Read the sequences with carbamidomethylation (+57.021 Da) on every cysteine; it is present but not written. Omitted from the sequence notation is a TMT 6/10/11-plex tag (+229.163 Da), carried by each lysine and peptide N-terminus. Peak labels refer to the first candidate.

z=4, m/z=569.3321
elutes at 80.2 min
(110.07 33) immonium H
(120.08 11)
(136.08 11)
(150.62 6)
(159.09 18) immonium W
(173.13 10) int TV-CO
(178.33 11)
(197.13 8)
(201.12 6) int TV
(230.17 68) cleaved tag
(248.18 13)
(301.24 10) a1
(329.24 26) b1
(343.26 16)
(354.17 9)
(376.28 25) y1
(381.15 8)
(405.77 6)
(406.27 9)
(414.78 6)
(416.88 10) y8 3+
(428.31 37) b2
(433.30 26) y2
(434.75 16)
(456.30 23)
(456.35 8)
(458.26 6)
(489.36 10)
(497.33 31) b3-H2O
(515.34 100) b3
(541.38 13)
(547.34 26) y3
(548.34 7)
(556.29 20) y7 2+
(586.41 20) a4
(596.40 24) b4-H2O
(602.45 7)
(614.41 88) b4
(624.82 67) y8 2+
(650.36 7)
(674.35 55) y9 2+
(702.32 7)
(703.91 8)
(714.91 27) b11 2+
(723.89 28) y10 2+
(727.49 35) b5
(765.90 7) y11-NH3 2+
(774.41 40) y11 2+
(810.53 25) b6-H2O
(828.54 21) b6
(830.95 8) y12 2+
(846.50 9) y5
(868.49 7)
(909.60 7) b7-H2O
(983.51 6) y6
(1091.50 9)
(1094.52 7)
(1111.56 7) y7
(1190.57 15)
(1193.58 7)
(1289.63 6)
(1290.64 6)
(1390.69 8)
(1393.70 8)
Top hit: VVSVLTVVHQDWLNGK plus a sodium ion in place of a proton (+21.982 Da), site not determined
Confidence: good, 90%
Source protein: Immunoglobulin heavy constant gamma 2 (IGHG2, P01859); Residues: 181-196; Organism: Homo sapiens; Neutral mass: 2273.299 Da

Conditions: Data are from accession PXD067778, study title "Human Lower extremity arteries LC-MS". Species: Homo sapiens. Recorded for this sample: material: lower extremity artery. The proteins were cleaved with trypsin. The instrument was TripleTOF 5600, and the fragmentation method was HCD.